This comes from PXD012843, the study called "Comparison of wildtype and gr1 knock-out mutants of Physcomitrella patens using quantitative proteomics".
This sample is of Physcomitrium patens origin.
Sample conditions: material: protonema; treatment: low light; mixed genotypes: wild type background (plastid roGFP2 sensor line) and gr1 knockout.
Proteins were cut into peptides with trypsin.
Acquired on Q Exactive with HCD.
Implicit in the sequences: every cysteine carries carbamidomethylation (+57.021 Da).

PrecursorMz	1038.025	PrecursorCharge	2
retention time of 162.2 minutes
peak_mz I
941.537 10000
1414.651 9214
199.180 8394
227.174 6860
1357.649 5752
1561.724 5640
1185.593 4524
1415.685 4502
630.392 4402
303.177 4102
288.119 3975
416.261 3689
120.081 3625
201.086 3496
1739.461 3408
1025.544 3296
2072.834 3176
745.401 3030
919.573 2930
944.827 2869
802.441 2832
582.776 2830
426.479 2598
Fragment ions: 941.537: y(8), 199.180: a(2), 227.174: b(2), 1357.649: y(12), 1561.724: y(14), 1185.593: y(10), 630.392: y(5), 303.177: y(2), 288.119: int. AES, 416.261: y(3), 120.081: imm F, 201.086: int. AE
Peptide call: LIAESFGGDDEPVDTLLQR
Chance of being right: 0.90
Other contenders: none in contention
PTMs: none; Bond coverage: 8 of 18; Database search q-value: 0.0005; Precursor neutral mass: 2074.035 Da; Cleavage: one end was not made by the enzyme